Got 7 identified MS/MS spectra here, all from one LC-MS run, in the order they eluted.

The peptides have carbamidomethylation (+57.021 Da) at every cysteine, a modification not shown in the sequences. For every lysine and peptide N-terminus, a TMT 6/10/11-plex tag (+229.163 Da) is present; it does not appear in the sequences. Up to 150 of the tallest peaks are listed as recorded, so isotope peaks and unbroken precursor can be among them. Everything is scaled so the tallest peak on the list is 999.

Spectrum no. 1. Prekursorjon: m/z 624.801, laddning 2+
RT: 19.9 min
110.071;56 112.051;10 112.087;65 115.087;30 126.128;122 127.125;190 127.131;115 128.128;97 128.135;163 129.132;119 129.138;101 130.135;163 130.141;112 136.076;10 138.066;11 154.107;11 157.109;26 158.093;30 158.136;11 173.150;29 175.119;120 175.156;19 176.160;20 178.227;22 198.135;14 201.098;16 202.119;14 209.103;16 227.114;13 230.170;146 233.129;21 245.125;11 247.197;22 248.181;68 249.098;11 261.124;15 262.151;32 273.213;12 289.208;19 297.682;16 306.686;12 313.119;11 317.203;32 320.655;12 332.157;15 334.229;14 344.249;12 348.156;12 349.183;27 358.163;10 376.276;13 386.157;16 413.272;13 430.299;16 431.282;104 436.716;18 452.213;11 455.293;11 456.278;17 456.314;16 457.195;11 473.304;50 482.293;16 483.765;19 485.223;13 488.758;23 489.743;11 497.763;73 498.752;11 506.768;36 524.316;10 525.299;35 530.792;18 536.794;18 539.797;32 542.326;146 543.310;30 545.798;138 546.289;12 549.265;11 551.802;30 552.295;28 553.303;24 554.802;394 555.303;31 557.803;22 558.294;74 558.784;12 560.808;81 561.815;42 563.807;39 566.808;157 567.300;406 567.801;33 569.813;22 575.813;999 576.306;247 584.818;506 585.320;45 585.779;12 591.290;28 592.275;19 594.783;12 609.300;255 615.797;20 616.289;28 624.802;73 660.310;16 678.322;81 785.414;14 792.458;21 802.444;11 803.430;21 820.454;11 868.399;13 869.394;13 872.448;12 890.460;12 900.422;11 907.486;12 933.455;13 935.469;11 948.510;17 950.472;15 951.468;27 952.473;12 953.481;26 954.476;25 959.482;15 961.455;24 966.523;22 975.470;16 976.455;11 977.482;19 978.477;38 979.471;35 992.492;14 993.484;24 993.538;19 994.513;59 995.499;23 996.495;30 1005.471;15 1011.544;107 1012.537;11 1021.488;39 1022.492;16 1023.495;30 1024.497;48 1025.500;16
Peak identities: y1 at 175.12 | y2 at 262.15 | y3 at 349.18 | y5 at 609.30 | b1 at 317.20 | b2 at 473.30 | b5 at 900.42 | y1-H2O at 157.11 | y1-NH3 at 158.09 | y2-NH3 at 245.13 | y3-NH3 at 332.16 | y5-H2O at 591.29 | y5-NH3 at 592.28 | y6-H3PO4 at 678.32 | b2-H2O at 455.29 | b2-NH3 at 456.28 | b3-H3PO4 at 542.33 | b5-H3PO4 at 802.44 | b6-H2O²⁺ at 485.22 | b7-H3PO4²⁺ at 488.76 | a1 at 289.21 | precursor-H3PO4²⁺ at 575.81 | precursor-H2O²⁺ at 615.80 | precursor-NH3²⁺ at 616.29 | precursor²⁺ at 624.80 | int. PYS at 348.16 | imm(R-NH3) at 112.09 | imm(Y) at 136.08 | whole tag at 230.17 | reporter ion at 126.13 | reporter ion at 127.13 | reporter ion at 127.13 | reporter ion at 128.13 | reporter ion at 128.14 | reporter ion at 129.13 | reporter ion at 129.14 | reporter ion at 130.14 | reporter ion at 130.14
Peptide matches:
1. SRS(+79.97)PYSSR 99%
Molecular formula: C46[13C]4H83N15[15N]O19P
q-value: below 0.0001
Order not shown by the fragments: P4-Y5

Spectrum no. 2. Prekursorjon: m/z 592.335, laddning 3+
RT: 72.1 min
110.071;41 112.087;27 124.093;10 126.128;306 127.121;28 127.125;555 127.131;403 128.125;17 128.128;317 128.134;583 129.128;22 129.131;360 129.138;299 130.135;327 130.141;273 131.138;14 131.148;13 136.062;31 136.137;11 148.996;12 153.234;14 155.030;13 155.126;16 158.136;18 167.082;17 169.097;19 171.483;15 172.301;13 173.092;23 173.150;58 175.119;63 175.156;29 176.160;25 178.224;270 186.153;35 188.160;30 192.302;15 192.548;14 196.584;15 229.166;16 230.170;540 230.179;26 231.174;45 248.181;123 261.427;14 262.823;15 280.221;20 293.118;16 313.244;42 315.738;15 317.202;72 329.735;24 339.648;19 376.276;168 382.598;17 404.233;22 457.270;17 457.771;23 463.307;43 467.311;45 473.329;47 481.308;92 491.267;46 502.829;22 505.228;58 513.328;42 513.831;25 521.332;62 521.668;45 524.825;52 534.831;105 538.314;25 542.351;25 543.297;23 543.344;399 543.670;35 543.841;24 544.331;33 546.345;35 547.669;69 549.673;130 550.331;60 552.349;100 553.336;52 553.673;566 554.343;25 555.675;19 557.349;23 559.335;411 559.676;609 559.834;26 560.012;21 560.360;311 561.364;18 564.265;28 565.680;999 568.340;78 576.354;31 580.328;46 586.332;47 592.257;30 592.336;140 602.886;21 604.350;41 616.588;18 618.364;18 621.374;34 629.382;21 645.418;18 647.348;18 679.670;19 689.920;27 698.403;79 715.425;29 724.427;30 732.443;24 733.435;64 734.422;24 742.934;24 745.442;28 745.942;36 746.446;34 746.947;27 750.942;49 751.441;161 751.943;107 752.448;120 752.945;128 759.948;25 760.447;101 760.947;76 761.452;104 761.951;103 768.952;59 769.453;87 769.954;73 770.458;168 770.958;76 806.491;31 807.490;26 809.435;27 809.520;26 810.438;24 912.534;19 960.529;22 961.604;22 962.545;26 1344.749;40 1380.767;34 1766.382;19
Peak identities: y1 at 376.28 | y2 at 463.31 | y3 at 560.36 | y6²⁺ at 586.33 | b1 at 317.20 | b2 at 404.23 | b3 at 491.27 | b4 at 604.35 | b5 at 961.60 | b5²⁺ at 481.31 | b6²⁺ at 524.83 | y3-H2O at 542.35 | y4-H3PO4 at 629.38 | b7-H3PO4²⁺ at 559.34 | a4 at 576.35 | precursor-H3PO4³⁺ at 559.68 | precursor³⁺ at 592.34 | whole tag at 230.17 | reporter ion at 126.13 | reporter ion at 127.12 | reporter ion at 127.13 | reporter ion at 127.13 | reporter ion at 128.13 | reporter ion at 128.13 | reporter ion at 128.13 | reporter ion at 129.13 | reporter ion at 129.13 | reporter ion at 129.14 | reporter ion at 130.14 | reporter ion at 130.14 | reporter ion at 131.14 | reporter ion at 131.15 | whole tag M+1 at 231.17 | b7-H3PO4²⁺ M+1 at 559.83 | precursor-H3PO4³⁺ M+1 at 560.01 | y3 M+1 at 561.36
Peptide matches:
1. SSSLKSS(+79.97)PSK 98%
Molecular formula: C65[13C]12H135N15[15N]3O26P
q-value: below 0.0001
Order not shown by the fragments: none

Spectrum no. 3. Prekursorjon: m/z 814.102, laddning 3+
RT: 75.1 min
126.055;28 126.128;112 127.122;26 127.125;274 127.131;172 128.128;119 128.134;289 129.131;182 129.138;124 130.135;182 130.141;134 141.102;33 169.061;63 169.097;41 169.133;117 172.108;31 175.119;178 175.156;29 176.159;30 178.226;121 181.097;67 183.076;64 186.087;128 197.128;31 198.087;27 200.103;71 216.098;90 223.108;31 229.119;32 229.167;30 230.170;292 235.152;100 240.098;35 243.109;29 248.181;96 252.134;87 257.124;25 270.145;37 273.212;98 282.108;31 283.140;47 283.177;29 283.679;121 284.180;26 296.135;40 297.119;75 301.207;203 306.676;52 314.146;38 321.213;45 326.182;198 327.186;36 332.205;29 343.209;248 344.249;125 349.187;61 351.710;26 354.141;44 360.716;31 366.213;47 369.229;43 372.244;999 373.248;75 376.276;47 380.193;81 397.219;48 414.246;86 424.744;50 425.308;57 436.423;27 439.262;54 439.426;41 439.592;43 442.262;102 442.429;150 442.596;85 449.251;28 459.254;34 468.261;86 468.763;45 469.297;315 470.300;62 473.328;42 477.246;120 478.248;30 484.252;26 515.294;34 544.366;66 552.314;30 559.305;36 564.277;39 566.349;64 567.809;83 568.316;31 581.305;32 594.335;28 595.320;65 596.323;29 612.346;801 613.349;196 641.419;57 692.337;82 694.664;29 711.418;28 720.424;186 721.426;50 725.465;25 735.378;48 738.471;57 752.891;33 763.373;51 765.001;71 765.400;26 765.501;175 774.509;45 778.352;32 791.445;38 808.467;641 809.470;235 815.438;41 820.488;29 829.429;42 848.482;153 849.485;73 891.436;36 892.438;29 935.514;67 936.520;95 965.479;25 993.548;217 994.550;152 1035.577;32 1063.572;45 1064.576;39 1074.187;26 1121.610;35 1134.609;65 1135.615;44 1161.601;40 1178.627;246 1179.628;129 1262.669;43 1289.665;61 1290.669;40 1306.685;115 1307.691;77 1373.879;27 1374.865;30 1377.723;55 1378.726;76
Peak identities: y1 at 175.12 | y3 at 343.21 | y3²⁺ at 172.11 | y4 at 414.25 | y5 at 515.29 | y6 at 612.35 | y6²⁺ at 306.68 | y7 at 711.42 | y8 at 808.47 | y9 at 936.52 | y10 at 993.55 | y11 at 1121.61 | y12 at 1178.63 | y13 at 1306.69 | y14 at 1377.72 | b1 at 301.21 | b2 at 372.24 | b3 at 469.30 | b4 at 566.35 | b6 at 720.42 | b7 at 848.48 | b8 at 935.51 | b9 at 1063.57 | b10 at 1134.61 | b11 at 1262.67 | y3-NH3 at 326.18 | y4-NH3 at 397.22 | y6-H2O at 594.34 | y6-NH3 at 595.32 | y8-NH3 at 791.45 | y12-NH3 at 1161.60 | y12-NH3²⁺ at 581.31 | y13-NH3 at 1289.67 | a1 at 273.21 | a2 at 344.25 | a7 at 820.49 | a9 at 1035.58 | int. AP-CO at 141.10 | int. AP at 169.10 | int. PV-CO at 169.13 | int. GQ at 186.09 | int. PV at 197.13 | int. QS-H2O at 198.09 | int. QA at 200.10 | int. QS at 216.10 | int. GQG at 243.11 | int. PPG at 252.13 | int. AQG at 257.12 | int. PTA at 270.15 | int. PGQ at 283.14 | int. QGQ at 314.15 | int. PPPG at 349.19 | int. PPGQ at 380.19 | int. PPPGQ at 477.25 | int. PPPGQS at 564.28 | whole tag at 230.17 | reporter ion at 126.13 | reporter ion at 127.12 | reporter ion at 127.13 | reporter ion at 127.13 | reporter ion at 128.13 | reporter ion at 128.13 | reporter ion at 129.13 | reporter ion at 129.14 | reporter ion at 130.14 | reporter ion at 130.14 | y3-NH3 M+1 at 327.19 | b2 M+1 at 373.25 | b3 M+1 at 470.30 | int. PPPGQ M+1 at 478.25 | y6-NH3 M+1 at 596.32 | y6 M+1 at 613.35 | b6 M+1 at 721.43 | y8 M+1 at 809.47 | b7 M+1 at 849.49 | y10 M+1 at 994.55 | b9 M+1 at 1064.58 | b10 M+1 at 1135.62 | y12 M+1 at 1179.63 | y13-NH3 M+1 at 1290.67 | y13 M+1 at 1307.69 | y14 M+1 at 1378.73
Peptide matches:
1. AAPPPGQSQAQGQGQPVPTAPAR 99%
Molecular formula: C102[13C]4H171N32[15N]O33
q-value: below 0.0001
Order not shown by the fragments: P5-G6, P21-A22

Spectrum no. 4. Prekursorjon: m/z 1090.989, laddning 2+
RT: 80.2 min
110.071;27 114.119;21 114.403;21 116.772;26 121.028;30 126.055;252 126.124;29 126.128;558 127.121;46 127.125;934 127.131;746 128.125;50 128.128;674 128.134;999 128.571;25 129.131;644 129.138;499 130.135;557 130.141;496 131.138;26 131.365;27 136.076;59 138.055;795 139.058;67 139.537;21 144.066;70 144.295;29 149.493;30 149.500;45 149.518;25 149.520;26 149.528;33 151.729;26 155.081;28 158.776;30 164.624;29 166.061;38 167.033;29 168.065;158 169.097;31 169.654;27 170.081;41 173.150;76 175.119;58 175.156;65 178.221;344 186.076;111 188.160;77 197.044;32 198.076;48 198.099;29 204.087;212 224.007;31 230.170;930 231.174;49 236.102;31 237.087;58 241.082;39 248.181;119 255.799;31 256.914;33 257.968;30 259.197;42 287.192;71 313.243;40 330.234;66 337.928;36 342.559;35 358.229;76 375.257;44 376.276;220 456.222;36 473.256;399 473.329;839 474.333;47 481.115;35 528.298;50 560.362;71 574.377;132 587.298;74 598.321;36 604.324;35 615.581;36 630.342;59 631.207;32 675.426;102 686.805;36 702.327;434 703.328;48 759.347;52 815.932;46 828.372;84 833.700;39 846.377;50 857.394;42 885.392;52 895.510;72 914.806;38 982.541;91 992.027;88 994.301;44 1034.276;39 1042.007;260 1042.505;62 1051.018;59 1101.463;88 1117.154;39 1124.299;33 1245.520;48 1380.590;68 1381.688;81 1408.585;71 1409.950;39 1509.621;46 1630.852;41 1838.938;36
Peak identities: y1 at 376.28 | y2 at 473.33 | y3 at 574.38 | y4 at 675.43 | y6 at 895.51 | y7 at 982.54 | b1 at 287.19 | b2 at 358.23 | b3 at 473.26 | b4 at 587.30 | b5 at 702.33 | b6 at 759.35 | b7 at 846.38 | y12-H3PO4 at 1381.69 | b7-H2O at 828.37 | b8-H2O at 885.39 | b10-H3PO4 at 1101.46 | b12-H3PO4 at 1245.52 | b13-H3PO4 at 1408.59 | b14-H3PO4 at 1509.62 | a1 at 259.20 | a2 at 330.23 | precursor-H3PO4²⁺ at 1042.01 | imm(Y) at 136.08 | whole tag at 230.17 | reporter ion at 126.12 | reporter ion at 126.13 | reporter ion at 127.12 | reporter ion at 127.13 | reporter ion at 127.13 | reporter ion at 128.13 | reporter ion at 128.13 | reporter ion at 128.13 | reporter ion at 129.13 | reporter ion at 129.14 | reporter ion at 130.14 | reporter ion at 130.14 | reporter ion at 131.14 | whole tag M+1 at 231.17 | y2 M+1 at 474.33 | b5 M+1 at 703.33 | precursor-H3PO4²⁺ M+1 at 1042.51
Peptide matches:
1. GADNDGSGS(+79.97)ESGYTTPK 90%
2. GADNDGS(+79.97)GSESGYTTPK 10%
Positional isomers that this scan does not fully resolve.
Molecular formula: C81[13C]8H140N21[15N]2O38P
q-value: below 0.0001
Order not shown by the fragments: G8-E10, G12-Y13

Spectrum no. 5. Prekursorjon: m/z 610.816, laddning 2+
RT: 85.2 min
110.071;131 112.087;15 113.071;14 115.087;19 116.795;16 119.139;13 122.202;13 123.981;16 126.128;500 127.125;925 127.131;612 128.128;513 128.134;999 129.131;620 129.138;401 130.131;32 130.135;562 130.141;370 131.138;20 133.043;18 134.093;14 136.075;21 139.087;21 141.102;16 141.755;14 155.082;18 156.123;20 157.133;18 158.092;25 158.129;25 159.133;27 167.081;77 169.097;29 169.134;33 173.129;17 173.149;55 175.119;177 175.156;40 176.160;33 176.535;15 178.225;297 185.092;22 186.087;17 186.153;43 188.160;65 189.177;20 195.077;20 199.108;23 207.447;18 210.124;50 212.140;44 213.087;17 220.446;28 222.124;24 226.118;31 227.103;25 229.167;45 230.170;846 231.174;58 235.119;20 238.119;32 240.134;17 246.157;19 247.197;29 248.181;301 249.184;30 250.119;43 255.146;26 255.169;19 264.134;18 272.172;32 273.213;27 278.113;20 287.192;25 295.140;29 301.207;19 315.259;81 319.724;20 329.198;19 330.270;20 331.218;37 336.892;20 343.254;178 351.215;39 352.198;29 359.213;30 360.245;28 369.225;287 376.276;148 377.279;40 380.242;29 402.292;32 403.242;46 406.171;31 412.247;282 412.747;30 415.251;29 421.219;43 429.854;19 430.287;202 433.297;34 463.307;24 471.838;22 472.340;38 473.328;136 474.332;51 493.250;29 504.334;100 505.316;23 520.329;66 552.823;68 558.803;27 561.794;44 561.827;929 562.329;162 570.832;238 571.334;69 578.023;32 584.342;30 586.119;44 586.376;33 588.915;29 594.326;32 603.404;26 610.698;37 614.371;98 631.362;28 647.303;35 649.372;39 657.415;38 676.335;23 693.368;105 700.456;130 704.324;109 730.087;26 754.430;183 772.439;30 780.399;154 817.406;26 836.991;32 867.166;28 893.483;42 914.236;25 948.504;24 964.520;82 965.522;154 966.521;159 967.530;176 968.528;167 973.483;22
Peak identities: y1 at 175.12 | y2 at 272.17 | y3 at 369.23 | b1 at 343.25 | b2 at 430.29 | b4 at 614.37 | y1-NH3 at 158.09 | y2-NH3 at 255.15 | y3-H2O at 351.22 | y3-NH3 at 352.20 | y7-H3PO4 at 693.37 | y8-H3PO4 at 780.40 | b6-H3PO4 at 754.43 | a1 at 315.26 | a2 at 402.29 | a4 at 586.38 | precursor-H3PO4²⁺ at 561.83 | imm(R-NH3) at 112.09 | whole tag at 230.17 | reporter ion at 126.13 | reporter ion at 127.13 | reporter ion at 127.13 | reporter ion at 128.13 | reporter ion at 128.13 | reporter ion at 129.13 | reporter ion at 129.14 | reporter ion at 130.13 | reporter ion at 130.14 | reporter ion at 130.14 | reporter ion at 131.14 | whole tag M+1 at 231.17 | precursor-H3PO4²⁺ M+1 at 562.33
Peptide matches:
1. LSPSAS(+79.97)PPR 95%
Molecular formula: C47[13C]4H87N13[15N]O18P
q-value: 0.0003
Order not shown by the fragments: P3-S4, A5-S6

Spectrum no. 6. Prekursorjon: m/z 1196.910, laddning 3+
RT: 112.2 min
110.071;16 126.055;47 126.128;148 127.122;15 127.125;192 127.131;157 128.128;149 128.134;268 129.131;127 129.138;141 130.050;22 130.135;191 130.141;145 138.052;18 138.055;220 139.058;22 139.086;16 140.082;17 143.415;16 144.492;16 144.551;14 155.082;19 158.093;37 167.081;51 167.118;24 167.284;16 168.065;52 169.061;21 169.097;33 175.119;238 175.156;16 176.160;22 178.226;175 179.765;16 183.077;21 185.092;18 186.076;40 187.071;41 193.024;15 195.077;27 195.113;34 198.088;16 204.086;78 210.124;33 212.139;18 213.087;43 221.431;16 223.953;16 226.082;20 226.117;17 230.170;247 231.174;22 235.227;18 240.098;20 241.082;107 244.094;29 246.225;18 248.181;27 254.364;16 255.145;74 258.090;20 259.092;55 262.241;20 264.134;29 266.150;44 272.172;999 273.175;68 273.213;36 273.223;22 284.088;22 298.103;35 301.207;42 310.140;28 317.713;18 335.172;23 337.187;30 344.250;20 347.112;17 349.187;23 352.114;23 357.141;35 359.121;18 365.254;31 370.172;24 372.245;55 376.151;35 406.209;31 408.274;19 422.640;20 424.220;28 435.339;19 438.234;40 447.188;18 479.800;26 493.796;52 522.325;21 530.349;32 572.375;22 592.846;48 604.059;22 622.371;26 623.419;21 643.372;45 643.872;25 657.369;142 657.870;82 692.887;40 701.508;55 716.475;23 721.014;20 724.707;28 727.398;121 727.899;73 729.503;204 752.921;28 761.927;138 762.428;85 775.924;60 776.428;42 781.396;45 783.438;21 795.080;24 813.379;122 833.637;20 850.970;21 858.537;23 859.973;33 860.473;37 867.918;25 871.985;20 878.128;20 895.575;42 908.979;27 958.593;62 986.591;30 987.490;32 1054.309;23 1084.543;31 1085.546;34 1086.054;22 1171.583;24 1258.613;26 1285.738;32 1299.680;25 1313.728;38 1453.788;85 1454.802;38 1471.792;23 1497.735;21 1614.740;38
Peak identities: y1 at 175.12 | y2 at 272.17 | y9 at 987.49 | y10 at 1084.54 | y11 at 1171.58 | y12 at 1258.61 | y16 at 1614.74 | b1 at 301.21 | b2 at 372.25 | b3 at 729.50 | b3²⁺ at 365.25 | b5 at 986.59 | b5²⁺ at 493.80 | b7²⁺ at 592.85 | b8 at 1313.73 | b8²⁺ at 657.37 | b9²⁺ at 692.89 | y1-NH3 at 158.09 | y2-NH3 at 255.15 | y3-NH3 at 370.17 | b10-H3PO4 at 1453.79 | b10-H3PO4²⁺ at 727.40 | b11-H3PO4²⁺ at 775.92 | b13-H3PO4²⁺ at 859.97 | a1 at 273.21 | a2 at 344.25 | a3 at 701.51 | a5 at 958.59 | a8 at 1285.74 | int. SP-H2O at 167.08 | int. PP-CO at 167.12 | int. PA at 169.10 | int. SP at 185.09 | int. PP at 195.11 | int. DP at 213.09 | int. PC at 258.09 | int. PPA at 266.15 | int. PPAA at 337.19 | int. PSGD at 357.14 | int. PYD at 376.15 | int. PPAAS at 424.22 | int. PPATA at 438.23 | int. APYD at 447.19 | whole tag at 230.17 | reporter ion at 126.13 | reporter ion at 127.12 | reporter ion at 127.13 | reporter ion at 127.13 | reporter ion at 128.13 | reporter ion at 128.13 | reporter ion at 129.13 | reporter ion at 129.14 | reporter ion at 130.14 | reporter ion at 130.14 | whole tag M+1 at 231.17 | y2 M+1 at 273.18 | b8²⁺ M+1 at 657.87 | b10-H3PO4²⁺ M+1 at 727.90 | b11-H3PO4²⁺ M+1 at 776.43 | b13-H3PO4²⁺ M+1 at 860.47 | y10 M+1 at 1085.55 | b10-H3PO4 M+1 at 1454.80
Peptide matches:
1. AAKPCPTEAS(+79.97)PPAASPSGDSSPPATAPYDPR 98%
Molecular formula: C146[13C]8H241N38[15N]2O54PS
Order not shown by the fragments: P4-C5, P6-T7, S10-S15, P16-D19, P23-D29

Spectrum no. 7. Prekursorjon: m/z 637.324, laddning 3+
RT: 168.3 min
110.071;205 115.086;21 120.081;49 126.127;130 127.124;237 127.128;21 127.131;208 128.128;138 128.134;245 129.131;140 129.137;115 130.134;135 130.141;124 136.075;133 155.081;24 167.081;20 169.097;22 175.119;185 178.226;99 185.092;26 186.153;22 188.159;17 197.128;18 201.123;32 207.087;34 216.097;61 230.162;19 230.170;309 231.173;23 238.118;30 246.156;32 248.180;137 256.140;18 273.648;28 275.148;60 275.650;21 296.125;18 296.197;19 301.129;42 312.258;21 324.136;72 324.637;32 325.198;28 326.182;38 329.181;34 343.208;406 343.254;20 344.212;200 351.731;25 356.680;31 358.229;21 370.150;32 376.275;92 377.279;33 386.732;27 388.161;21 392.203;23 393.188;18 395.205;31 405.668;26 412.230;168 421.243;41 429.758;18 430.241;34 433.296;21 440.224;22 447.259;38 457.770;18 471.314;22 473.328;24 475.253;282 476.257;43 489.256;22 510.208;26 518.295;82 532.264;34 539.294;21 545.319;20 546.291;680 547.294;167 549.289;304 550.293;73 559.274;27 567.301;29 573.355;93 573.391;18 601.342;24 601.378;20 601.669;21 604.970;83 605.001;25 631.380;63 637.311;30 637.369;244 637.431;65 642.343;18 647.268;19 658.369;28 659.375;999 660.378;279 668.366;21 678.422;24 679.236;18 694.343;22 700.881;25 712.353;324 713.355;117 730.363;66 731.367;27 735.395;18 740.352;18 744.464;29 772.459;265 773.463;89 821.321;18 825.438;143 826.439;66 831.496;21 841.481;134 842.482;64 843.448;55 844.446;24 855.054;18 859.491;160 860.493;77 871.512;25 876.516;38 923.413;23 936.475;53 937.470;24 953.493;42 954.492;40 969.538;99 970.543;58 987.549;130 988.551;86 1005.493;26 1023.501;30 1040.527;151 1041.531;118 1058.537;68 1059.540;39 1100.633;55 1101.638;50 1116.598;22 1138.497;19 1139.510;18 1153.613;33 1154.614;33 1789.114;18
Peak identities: y1 at 175.12 | y2 at 246.16 | y3 at 343.21 | y4 at 510.21 | y5 at 647.27 | y5²⁺ at 324.14 | y6²⁺ at 405.67 | y7 at 923.41 | y9 at 1138.50 | b2 at 475.25 | b3 at 546.29 | b4 at 659.38 | b5 at 772.46 | b6 at 859.49 | b7 at 987.55 | b8 at 1100.63 | b10²⁺ at 700.88 | y3-H2O at 325.20 | y3-NH3 at 326.18 | y4-H3PO4 at 412.23 | y5-H3PO4 at 549.29 | y5-H3PO4²⁺ at 275.15 | y6-H3PO4 at 712.35 | y6-H3PO4²⁺ at 356.68 | y7-H3PO4 at 825.44 | y8-H3PO4 at 953.49 | y9-H3PO4 at 1040.53 | y10-H3PO4 at 1153.61 | b4-NH3 at 642.34 | b6-H2O at 841.48 | b7-H2O at 969.54 | b11-H3PO4²⁺ at 735.40 | a2 at 447.26 | a3 at 518.30 | a4 at 631.38 | a5 at 744.46 | a6 at 831.50 | int. PA at 169.10 | int. LS at 201.12 | int. SQ at 216.10 | int. YH at 301.13 | int. LSQ at 329.18 | imm(H) at 110.07 | imm(Y) at 136.08 | whole tag at 230.17 | reporter ion at 126.13 | reporter ion at 127.12 | reporter ion at 127.13 | reporter ion at 127.13 | reporter ion at 128.13 | reporter ion at 128.13 | reporter ion at 129.13 | reporter ion at 129.14 | reporter ion at 130.13 | reporter ion at 130.14 | whole tag M+1 at 231.17 | y5-H3PO4²⁺ M+1 at 275.65 | y5²⁺ M+1 at 324.64 | y3 M+1 at 344.21 | b2 M+1 at 476.26 | b3 M+1 at 547.29 | y5-H3PO4 M+1 at 550.29 | b4 M+1 at 660.38 | y6-H3PO4 M+1 at 713.36 | b5 M+1 at 773.46 | y7-H3PO4 M+1 at 826.44 | b6-H2O M+1 at 842.48 | b6 M+1 at 860.49 | y8-H3PO4 M+1 at 954.49 | b7-H2O M+1 at 970.54 | b7 M+1 at 988.55 | y9-H3PO4 M+1 at 1041.53 | b8 M+1 at 1101.64 | y9 M+1 at 1139.51 | y10-H3PO4 M+1 at 1154.61
Peptide matches:
1. NMALLSQLYHS(+79.97)PAR 99%
Molecular formula: C78[13C]4H134N22[15N]O25PS
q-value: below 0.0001
Order not shown by the fragments: N1-M2

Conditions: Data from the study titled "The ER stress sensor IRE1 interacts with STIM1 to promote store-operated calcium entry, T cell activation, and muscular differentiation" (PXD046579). Sample origin: Mus musculus. Phosphoproteomic comparison of IRE1 knockout mouse embryonic fibroblasts with knockout cells re-expressing HA-tagged IRE1, grown in 25 mM glucose medium. Biological replicates of both genotypes were TMT-labelled, pooled and analysed in a single multiplexed run after phosphopeptide enrichment. Lysis, trypsin digestion, TMT labelling, pooling, Fe-NTA phosphopeptide enrichment; nanoLC C18 180 min gradient on Orbitrap Fusion Lumos, DDA with HCD MS2 in Orbitrap. The sample: strain: mouse embryonic fibroblasts; material: cells; medium: 25 mM glucose medium; extract: Fe-NTA phosphopeptide enrichment; mixed genotypes: IRE1 knockout and IRE1 knockout with IRE1-HA re-expression. Proteins were digested with trypsin. Run on Orbitrap Fusion Lumos, fragmented with HCD.